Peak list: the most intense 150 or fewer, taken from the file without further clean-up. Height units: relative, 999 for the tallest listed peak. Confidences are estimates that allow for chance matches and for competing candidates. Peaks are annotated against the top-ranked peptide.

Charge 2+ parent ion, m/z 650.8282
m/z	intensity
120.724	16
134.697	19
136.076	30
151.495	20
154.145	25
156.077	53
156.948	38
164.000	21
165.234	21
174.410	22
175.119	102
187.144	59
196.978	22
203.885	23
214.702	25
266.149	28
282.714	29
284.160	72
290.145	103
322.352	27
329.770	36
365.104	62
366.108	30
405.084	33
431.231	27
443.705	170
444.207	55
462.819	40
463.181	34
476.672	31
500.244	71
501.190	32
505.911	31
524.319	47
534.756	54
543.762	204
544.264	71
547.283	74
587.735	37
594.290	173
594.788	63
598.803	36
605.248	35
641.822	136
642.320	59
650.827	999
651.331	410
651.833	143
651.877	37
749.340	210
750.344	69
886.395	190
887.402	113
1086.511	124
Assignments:
  175.119 y1
  290.145 y2
  547.283 y4
  749.340 y6
  886.395 y7
  443.705 y7^2
  500.244 y8^2
  1086.511 y9
  543.762 y9^2
  594.290 y10^2
  534.756 y9-18^2
  284.160 b3-18
  187.144 a2
  641.822 prec-18^2
  650.827 prec^2
  444.207 y7^2+i
  544.264 y9^2+i
  594.788 y10^2+i
  642.320 prec-18^2+i
  651.331 prec^2+i
  651.833 prec^2+2i
  750.344 y6+i
  887.402 y7+i
What it could be: {"LTSLHSDKEDR": "very high"}
Chemical formula: C53H89N17O21
Intensity explained: 79%
Backbone bonds with an ion: 8 of 10
Source protein: Slk19p (KER1, Q5ADT0)
Protein's organism: Candida albicans
Precursor neutral mass: 1299.642 Da

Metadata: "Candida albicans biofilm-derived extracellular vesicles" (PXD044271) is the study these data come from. Derived from Candida albicans. Recorded for this sample: strain: SC5314; material: biofilm-derived extracellular vesicles; medium: RPMI 1640 with HEPES; time: 48 h biofilm growth. Proteolytic enzyme: trypsin. Instrument | Q Exactive HF.